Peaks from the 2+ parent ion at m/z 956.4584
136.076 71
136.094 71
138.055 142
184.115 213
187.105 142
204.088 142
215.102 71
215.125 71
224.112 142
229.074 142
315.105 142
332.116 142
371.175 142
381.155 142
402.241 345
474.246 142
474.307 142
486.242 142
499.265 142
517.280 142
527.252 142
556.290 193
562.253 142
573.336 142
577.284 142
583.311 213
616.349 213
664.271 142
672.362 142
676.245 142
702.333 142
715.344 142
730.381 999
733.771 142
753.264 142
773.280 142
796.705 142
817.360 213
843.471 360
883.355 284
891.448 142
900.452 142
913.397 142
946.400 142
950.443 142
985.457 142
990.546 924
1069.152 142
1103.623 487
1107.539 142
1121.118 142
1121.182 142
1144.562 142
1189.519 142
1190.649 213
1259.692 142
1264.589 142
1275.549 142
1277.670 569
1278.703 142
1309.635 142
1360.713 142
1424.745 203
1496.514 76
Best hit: SVGEDM[Oxidation]SSLFLNVDNLR
Chance of being right: 99%
Runners-up: none
Modified residues: oxidation on M6
Theoretical neutral mass: 1910.9044 Da
Matched intensity: 41%
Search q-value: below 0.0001
Identified fragments: y3 (402.24), y4 (517.28), y5 (616.35), y6 (730.38), y7 (843.47), y8 (990.55), y9 (1103.62), y10 (1190.65), y11 (1277.67), y12 (1424.75), b2 (187.11), y4-H2O (499.27), y11-H2O (1259.69), int. VD (215.10)

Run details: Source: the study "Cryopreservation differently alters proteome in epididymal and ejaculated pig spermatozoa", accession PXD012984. In terms of species, the sample is from Sus scrofa domesticus. Digestion was done with trypsin. The spectra were recorded on TripleTOF 5600.